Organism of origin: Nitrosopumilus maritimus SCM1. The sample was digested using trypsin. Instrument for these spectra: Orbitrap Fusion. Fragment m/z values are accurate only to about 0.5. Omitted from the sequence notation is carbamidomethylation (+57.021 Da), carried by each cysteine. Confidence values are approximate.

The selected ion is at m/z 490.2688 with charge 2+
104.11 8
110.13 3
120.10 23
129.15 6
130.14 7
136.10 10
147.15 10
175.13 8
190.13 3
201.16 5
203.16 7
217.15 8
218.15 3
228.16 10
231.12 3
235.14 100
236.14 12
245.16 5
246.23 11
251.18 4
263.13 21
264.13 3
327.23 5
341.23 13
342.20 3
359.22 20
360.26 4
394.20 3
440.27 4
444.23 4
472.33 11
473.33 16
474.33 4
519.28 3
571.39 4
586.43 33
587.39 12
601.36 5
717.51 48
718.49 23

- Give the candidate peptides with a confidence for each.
  DFMLNLVK
Match probability: 0.99

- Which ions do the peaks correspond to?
  104.11 [imm. M]; 120.10 [imm. F]; 129.15 [y1-H2O]; 130.14 [y1-NH3]; 147.15 [y1]; 228.16 [y2-H2O]; 235.14 [a2]; 245.16 [b2-H2O]; 246.23 [y2]; 263.13 [b2]; 341.23 [y3-H2O]; 359.22 [y3 or y6^2+]; 394.20 [b3]; 473.33 [y4]; 474.33 [y4 13C]; 586.43 [y5]; 587.39 [y5 13C]; 717.51 [y6]; 718.49 [y6 13C]

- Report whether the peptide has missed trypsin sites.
  No, none.

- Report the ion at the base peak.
  The identity of the m/z 235.14 peak is a2: the first 2 residues (DF), charge 1+, minus CO.